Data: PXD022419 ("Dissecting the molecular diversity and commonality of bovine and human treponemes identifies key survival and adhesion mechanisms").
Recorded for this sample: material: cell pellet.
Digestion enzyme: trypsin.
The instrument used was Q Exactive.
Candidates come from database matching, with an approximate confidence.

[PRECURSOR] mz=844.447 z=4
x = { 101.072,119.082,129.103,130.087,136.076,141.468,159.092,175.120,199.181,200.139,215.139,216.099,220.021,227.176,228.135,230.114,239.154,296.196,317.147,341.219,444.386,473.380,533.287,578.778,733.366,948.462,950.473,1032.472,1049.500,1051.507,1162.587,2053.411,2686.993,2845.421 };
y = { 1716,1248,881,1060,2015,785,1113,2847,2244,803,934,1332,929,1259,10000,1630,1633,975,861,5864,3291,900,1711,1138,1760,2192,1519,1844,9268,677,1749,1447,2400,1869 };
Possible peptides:
  LNLLVEGITTQSENITQSSALITNTAENMLR	high, 90%
Modifications: none
Explained intensity: 67%
Bonds covered: 8 of 30
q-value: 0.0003
Protein: Methyl-accepting chemotaxis protein (HMPREF9195_01046, A0AA87TF93)
Order taken from the database: L1-N2, L4-L21, N24-T25, A26-E27, N28-L30
Fragment annotation: [(101.072, "immonium Q"), (175.120, "y1+"), (199.181, "internal LL-CO"), (200.139, "a2+"), (215.139, "internal IT"), (216.099, "internal QS"), (227.176, "internal LL"), (228.135, "b2+"), (230.114, "internal TQ"), (317.147, "internal TQS"), (341.219, "b3+"), (533.287, "y4+"), (733.366, "y6+"), (948.462, "y8+"), (1032.472, "y9-NH3+"), (1049.500, "y9+"), (1162.587, "y10+")]